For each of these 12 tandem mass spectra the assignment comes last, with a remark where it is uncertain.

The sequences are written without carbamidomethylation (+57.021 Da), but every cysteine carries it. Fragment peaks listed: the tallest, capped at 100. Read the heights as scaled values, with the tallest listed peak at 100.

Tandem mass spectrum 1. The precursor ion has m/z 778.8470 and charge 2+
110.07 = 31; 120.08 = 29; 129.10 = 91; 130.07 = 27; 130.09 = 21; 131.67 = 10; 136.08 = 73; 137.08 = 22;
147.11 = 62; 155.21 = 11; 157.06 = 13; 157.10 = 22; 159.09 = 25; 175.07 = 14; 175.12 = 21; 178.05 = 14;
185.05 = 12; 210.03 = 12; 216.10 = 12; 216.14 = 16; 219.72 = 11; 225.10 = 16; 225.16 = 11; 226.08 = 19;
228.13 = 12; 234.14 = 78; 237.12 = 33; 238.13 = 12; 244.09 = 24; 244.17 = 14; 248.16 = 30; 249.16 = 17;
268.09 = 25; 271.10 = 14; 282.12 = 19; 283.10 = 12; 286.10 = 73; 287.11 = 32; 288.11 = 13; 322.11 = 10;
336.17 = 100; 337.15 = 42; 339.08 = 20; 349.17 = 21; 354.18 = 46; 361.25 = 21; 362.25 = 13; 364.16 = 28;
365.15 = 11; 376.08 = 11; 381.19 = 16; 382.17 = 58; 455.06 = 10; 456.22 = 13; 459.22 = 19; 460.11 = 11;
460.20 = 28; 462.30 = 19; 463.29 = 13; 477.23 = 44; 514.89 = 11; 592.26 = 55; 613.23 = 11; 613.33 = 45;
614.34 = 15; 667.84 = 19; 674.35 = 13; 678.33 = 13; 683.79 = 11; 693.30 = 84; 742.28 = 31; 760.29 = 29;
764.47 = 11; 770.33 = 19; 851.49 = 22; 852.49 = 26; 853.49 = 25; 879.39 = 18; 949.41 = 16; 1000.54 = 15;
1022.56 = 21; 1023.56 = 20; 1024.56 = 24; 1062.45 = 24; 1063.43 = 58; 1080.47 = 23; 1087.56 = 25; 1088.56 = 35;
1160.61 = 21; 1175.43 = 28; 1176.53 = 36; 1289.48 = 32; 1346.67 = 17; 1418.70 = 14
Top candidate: no confident match

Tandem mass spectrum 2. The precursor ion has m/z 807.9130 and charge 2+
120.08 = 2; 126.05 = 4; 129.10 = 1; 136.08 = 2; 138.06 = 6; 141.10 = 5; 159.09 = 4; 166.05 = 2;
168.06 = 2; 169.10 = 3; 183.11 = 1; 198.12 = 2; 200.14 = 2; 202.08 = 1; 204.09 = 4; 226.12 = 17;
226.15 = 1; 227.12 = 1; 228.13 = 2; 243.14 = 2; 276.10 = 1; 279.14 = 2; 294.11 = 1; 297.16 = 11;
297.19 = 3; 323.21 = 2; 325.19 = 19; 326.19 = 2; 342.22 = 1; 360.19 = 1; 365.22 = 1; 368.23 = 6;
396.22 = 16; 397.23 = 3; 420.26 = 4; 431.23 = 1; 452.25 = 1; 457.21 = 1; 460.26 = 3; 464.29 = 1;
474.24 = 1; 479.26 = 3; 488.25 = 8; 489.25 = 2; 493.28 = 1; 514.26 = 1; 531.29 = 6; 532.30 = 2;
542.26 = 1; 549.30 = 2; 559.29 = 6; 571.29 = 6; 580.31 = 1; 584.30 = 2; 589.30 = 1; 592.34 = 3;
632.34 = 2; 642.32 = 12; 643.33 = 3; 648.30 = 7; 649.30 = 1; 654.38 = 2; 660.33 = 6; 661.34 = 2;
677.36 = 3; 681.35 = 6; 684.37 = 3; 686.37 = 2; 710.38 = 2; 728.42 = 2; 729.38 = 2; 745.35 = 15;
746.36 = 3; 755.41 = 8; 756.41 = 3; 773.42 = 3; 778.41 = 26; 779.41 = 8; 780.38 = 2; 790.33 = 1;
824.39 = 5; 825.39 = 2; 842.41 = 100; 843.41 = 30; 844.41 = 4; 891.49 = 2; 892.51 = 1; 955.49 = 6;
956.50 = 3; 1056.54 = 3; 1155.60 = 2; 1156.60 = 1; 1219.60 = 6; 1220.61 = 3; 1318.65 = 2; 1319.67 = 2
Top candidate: not identified

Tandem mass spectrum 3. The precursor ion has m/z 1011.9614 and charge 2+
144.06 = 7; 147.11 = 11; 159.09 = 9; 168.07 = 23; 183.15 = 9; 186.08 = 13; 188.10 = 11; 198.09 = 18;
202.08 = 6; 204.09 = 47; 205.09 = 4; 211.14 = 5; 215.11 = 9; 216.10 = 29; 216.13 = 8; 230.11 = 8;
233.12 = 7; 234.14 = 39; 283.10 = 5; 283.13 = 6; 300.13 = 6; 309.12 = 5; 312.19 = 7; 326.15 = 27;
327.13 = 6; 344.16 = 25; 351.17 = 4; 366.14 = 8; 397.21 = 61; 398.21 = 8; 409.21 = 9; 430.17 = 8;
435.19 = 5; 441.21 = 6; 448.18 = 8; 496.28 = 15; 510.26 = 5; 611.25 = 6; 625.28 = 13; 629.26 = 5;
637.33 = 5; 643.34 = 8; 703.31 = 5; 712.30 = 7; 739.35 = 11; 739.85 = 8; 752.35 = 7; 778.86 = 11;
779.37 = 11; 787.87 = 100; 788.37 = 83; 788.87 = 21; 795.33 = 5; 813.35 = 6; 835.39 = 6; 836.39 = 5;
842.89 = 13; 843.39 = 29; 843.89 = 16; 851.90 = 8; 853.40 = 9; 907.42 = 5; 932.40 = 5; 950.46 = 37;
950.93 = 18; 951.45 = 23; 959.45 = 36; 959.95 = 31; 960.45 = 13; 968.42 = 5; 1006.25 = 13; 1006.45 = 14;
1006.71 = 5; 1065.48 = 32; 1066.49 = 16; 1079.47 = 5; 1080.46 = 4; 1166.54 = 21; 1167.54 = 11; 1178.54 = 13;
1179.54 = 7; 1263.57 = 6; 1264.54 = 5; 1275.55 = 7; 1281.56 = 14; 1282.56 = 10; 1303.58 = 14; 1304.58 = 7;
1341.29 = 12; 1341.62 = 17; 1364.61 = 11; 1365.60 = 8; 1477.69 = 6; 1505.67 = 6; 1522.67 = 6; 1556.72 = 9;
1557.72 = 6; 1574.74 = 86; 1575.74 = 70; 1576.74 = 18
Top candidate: not identified

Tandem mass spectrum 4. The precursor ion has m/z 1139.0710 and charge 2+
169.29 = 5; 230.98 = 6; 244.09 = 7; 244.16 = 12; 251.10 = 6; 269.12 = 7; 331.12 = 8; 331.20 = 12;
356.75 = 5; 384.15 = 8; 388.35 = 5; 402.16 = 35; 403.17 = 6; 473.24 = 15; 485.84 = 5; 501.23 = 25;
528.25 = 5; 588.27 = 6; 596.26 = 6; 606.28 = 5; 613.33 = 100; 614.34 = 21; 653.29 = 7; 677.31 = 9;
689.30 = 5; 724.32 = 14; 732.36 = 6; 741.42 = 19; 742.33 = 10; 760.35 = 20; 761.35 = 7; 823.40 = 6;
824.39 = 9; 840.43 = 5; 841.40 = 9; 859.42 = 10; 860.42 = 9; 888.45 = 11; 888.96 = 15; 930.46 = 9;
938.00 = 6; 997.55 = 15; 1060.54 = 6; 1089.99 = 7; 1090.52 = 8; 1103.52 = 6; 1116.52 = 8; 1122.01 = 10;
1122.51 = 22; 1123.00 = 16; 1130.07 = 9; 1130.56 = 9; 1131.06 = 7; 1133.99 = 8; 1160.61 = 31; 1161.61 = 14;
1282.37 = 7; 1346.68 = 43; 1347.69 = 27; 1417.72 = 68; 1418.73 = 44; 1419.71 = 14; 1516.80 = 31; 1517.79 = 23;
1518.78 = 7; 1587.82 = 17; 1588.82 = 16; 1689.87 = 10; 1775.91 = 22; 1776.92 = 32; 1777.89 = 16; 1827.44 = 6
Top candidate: unassigned

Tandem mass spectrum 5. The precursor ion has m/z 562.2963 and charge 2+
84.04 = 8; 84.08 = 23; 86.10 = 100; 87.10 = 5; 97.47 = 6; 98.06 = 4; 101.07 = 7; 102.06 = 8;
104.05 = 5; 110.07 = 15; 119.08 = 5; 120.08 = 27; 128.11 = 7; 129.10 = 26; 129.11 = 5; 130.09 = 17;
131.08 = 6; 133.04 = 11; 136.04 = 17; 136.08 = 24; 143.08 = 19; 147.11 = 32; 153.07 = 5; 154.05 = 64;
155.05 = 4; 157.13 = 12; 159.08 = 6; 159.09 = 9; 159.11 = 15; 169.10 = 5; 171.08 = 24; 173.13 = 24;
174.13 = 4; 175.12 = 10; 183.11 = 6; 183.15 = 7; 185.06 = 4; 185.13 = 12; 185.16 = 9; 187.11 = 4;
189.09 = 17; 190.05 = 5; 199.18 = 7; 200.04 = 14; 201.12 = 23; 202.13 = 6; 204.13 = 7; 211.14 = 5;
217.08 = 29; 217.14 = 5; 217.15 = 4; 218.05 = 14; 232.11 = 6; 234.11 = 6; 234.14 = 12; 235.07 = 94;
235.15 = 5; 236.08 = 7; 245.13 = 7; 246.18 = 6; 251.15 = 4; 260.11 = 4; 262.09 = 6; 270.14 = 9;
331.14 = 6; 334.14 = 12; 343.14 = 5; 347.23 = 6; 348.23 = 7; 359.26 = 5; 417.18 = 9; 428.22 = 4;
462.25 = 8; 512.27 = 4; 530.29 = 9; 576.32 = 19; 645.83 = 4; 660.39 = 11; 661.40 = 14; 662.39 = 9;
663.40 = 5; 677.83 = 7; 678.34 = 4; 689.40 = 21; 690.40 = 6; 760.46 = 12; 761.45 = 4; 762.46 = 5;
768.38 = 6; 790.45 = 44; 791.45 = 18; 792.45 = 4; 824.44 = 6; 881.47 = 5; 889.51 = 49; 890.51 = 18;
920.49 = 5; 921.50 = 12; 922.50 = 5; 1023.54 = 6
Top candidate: SIMQSNTLTK as its M+1 isotope (confidence 90%)
Chemical formula: C46H83N13O17S
Monoisotopic mass: 1121.5751 Da
Share of listed intensity explained: 22%
Explained peaks:
86.10,Imm-L/I
147.11,y1
129.10,y1-H2O
173.13,a2
201.12,b2
576.32,y5
661.40,b6
530.29,b5-NH3
462.25,y4
183.15,b2-H2O
104.05,Imm-M
343.14,y3-H2O
762.46,b7

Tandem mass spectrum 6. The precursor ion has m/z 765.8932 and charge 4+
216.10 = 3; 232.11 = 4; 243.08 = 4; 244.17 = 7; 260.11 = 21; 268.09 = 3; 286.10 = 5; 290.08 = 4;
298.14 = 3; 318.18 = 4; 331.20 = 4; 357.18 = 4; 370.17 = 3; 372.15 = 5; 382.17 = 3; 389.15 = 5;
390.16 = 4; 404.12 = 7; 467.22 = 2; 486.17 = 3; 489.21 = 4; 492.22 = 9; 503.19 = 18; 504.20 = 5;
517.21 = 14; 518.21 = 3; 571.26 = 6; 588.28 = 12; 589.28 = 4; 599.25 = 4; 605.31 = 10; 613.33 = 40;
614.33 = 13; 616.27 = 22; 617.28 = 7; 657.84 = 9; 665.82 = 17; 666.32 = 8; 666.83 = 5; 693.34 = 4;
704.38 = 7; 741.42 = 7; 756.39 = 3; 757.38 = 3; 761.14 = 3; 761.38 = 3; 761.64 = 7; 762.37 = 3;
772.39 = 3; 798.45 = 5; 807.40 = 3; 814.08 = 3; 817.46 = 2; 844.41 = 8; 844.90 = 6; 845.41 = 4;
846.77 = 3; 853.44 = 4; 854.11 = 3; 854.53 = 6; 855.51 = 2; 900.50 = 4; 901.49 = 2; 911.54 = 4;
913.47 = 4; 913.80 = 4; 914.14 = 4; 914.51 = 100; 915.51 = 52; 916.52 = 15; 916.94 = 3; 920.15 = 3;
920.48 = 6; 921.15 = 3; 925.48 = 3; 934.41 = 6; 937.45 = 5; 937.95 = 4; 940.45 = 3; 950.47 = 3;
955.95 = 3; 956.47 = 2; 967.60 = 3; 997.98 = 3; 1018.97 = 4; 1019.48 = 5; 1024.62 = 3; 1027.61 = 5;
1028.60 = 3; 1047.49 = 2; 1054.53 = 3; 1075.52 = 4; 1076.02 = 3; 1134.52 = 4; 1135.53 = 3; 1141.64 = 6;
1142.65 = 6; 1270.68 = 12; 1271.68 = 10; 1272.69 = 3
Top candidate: unidentified

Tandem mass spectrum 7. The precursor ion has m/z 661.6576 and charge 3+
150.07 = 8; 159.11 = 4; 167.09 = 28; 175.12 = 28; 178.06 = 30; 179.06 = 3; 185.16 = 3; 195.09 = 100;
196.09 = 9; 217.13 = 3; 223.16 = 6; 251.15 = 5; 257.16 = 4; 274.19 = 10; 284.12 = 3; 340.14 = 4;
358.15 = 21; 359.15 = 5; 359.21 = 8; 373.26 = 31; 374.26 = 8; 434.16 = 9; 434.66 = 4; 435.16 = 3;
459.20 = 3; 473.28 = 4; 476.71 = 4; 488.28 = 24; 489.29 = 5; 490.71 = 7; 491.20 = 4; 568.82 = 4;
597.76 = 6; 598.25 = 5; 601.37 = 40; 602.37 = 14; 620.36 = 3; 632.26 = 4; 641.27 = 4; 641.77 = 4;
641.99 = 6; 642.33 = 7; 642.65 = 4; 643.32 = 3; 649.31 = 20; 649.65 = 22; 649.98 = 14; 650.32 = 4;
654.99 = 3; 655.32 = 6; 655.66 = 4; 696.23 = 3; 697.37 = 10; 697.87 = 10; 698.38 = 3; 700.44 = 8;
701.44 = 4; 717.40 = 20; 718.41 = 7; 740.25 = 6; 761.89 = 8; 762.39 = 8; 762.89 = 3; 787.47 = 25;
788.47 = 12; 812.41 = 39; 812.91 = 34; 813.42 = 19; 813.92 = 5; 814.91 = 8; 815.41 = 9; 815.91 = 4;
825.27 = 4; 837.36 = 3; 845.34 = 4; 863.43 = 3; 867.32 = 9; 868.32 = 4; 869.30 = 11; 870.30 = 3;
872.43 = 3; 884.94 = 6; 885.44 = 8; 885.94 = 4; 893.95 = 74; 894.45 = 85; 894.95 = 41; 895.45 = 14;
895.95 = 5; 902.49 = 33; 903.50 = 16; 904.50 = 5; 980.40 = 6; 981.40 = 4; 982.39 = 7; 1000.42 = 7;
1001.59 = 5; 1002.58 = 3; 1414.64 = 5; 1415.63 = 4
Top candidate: unidentified

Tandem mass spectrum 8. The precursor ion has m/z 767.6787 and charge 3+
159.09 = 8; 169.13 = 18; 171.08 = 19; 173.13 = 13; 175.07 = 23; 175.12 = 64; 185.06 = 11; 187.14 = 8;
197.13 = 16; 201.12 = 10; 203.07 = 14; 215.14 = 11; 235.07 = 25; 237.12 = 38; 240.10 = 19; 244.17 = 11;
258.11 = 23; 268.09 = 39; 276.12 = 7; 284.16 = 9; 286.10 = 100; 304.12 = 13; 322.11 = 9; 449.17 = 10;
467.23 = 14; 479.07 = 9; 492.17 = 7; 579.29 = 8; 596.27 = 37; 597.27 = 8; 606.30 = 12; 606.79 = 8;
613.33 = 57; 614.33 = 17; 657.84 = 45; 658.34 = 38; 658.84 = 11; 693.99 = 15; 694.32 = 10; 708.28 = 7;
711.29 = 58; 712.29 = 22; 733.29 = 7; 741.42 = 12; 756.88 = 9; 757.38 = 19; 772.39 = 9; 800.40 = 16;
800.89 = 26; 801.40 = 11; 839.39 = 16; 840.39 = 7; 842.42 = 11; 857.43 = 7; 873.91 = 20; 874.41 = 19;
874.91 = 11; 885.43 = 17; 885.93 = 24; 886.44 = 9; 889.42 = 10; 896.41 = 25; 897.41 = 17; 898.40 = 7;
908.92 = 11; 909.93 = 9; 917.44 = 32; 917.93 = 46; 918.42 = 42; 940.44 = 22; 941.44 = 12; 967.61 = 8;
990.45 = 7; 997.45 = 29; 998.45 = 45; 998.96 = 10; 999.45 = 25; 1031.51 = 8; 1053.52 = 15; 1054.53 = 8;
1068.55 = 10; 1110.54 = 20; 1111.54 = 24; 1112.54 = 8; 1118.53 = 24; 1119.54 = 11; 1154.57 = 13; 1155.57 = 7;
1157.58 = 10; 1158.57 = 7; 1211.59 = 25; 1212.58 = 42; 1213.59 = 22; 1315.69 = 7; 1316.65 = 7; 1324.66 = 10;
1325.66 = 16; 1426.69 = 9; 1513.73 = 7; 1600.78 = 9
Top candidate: no peptide assigned

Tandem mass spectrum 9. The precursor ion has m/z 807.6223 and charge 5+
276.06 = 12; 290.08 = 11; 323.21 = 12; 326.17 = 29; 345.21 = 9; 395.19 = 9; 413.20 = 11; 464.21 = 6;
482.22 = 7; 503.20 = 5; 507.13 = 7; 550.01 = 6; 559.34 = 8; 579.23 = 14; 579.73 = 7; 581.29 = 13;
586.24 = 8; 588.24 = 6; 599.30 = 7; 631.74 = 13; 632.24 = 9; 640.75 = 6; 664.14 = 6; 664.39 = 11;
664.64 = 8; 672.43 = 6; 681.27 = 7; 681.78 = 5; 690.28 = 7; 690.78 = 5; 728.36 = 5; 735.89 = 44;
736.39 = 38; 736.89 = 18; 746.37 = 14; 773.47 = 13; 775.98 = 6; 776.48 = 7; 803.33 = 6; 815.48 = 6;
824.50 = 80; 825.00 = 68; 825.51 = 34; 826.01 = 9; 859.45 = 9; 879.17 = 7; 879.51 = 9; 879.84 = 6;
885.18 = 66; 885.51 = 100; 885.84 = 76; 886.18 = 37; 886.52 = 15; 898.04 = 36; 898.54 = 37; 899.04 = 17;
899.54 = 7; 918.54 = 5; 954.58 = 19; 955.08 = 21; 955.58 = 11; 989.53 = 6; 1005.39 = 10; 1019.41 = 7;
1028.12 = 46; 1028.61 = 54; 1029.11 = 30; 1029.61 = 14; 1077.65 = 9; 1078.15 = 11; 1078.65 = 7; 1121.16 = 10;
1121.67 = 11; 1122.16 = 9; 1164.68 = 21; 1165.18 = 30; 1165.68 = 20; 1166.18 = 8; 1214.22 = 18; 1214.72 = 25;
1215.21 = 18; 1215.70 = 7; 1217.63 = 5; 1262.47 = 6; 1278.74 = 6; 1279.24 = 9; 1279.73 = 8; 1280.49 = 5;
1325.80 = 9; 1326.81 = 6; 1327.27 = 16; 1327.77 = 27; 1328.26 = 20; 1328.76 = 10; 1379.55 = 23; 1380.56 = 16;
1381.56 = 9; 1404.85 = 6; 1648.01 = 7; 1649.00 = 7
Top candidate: not identified

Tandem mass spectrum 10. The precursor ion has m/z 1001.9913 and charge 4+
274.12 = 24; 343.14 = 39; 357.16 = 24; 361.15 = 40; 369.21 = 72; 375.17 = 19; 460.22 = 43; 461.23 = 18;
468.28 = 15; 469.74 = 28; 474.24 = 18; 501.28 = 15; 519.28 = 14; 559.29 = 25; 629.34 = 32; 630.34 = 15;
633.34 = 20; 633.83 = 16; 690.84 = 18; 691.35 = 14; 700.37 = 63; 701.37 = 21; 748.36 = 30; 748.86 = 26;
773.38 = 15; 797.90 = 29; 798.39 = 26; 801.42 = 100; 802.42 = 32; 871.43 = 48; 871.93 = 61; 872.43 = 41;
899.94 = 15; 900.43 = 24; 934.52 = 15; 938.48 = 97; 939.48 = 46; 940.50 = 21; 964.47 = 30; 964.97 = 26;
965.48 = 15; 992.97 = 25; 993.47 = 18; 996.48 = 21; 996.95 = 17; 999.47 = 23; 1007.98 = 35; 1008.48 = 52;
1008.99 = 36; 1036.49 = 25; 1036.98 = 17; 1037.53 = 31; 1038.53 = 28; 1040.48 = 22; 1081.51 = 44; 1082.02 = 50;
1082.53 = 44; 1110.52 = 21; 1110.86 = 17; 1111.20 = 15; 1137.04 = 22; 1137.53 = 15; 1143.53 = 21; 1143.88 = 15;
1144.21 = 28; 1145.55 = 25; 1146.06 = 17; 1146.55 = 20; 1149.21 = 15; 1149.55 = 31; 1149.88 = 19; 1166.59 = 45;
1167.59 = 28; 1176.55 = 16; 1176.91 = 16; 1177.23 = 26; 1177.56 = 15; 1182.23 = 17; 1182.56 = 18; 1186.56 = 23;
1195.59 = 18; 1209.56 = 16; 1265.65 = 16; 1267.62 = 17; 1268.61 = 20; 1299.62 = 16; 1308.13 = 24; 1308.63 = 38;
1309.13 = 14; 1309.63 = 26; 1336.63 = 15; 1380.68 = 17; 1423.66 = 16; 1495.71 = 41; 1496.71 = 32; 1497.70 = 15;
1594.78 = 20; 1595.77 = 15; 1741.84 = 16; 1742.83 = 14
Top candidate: unknown

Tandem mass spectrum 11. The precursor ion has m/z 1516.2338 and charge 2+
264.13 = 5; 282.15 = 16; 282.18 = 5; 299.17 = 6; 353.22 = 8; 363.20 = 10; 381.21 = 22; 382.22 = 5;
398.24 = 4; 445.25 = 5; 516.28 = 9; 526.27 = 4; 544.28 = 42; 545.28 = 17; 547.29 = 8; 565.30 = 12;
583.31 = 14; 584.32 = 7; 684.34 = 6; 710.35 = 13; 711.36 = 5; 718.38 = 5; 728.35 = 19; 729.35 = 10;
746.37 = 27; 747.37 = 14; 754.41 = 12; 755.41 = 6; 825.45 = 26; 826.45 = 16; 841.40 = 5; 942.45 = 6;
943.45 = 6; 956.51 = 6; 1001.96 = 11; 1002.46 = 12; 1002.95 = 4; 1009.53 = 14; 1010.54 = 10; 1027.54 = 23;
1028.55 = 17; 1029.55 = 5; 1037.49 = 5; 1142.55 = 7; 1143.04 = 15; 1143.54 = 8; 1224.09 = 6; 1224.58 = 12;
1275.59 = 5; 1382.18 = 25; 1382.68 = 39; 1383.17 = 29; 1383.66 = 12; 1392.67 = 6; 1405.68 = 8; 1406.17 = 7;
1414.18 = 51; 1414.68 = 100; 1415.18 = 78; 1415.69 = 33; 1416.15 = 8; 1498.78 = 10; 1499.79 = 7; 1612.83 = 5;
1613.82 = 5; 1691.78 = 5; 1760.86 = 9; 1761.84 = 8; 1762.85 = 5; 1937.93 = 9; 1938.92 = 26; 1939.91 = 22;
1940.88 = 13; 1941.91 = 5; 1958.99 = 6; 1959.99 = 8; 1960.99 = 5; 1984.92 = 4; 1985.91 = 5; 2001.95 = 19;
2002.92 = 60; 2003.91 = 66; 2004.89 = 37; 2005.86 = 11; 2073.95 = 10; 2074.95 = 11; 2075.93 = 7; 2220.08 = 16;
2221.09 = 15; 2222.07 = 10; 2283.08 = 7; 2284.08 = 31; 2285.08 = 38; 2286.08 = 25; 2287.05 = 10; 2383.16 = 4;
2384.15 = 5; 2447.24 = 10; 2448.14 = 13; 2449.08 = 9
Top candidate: unassigned

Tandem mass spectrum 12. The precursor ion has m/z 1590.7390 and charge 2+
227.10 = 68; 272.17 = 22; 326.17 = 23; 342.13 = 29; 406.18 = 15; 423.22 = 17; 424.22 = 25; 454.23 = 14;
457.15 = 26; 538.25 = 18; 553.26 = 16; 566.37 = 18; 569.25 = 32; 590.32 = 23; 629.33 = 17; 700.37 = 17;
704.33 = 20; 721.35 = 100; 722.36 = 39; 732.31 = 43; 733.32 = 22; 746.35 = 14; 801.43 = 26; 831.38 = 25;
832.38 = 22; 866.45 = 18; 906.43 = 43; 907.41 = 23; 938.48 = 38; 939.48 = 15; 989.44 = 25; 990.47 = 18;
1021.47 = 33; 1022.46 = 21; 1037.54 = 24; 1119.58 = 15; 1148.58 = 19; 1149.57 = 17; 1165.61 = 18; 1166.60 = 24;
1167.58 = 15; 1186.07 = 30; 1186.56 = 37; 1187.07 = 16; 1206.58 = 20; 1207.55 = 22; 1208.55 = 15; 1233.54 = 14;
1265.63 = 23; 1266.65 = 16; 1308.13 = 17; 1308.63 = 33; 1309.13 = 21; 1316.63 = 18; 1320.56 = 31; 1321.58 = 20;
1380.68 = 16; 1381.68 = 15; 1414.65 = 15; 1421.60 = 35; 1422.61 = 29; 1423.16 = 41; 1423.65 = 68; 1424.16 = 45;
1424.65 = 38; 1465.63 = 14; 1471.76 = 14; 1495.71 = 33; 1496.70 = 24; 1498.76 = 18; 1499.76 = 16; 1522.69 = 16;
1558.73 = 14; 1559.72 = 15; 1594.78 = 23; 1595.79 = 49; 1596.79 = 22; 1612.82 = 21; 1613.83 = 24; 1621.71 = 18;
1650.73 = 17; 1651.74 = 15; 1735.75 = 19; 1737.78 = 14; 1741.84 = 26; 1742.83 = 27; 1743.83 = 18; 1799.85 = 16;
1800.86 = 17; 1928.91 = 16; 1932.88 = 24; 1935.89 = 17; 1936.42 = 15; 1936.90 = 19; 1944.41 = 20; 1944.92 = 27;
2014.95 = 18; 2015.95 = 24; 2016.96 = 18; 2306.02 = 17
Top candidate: none found

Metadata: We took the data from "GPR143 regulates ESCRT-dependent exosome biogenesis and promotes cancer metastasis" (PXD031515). The sample analysed here came from Homo sapiens. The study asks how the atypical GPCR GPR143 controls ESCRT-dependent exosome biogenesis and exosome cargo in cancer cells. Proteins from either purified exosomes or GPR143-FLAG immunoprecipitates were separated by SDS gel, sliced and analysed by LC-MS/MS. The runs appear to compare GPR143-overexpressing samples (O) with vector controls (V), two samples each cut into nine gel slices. MS/MS acquired on Q Exactive. Fragments were measured at unit resolution, so match them within 0.5 m/z.